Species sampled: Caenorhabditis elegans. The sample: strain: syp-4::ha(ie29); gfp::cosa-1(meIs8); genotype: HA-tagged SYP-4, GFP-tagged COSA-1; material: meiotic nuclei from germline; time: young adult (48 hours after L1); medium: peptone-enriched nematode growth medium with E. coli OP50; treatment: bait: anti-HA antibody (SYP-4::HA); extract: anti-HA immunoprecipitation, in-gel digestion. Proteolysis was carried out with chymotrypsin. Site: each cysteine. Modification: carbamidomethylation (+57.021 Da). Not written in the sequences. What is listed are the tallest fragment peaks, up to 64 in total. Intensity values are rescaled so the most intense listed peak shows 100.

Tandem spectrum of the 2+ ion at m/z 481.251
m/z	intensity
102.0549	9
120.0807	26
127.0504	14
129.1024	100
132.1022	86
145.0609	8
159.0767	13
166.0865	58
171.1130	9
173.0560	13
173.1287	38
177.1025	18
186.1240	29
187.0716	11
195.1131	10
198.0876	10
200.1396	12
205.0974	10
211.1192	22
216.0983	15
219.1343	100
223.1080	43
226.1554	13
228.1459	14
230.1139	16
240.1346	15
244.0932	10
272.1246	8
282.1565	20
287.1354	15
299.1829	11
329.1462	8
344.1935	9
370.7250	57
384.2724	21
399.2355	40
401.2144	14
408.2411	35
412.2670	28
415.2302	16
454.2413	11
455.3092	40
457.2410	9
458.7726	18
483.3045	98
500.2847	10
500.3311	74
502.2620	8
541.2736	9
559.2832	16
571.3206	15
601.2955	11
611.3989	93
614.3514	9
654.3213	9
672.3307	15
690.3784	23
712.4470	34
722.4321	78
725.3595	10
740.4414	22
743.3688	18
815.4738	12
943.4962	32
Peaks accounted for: y1 (132.1022); y2 (219.1343); y8 (690.3784); b2 (173.0560); b3 (272.1246); b4 (329.1462); b5 (457.2410); b7 (601.2955); b8 (672.3307); b9 (743.3688); b8-H2O (654.3213); b9-H2O (725.3595); a2 (145.0609)
Proposed peptides: {"GDVGKGSAASL": 0.99}
Calculated mass: 960.4876 Da
Explained intensity: 19%
Bond coverage: 8 of 10
Protein match: Adenosylhomocysteinase (ahcy-1, P27604)
Location: 224-234
Precursor neutral mass: 960.487 Da
Stretches of unproven order: G1-D2, G6-S7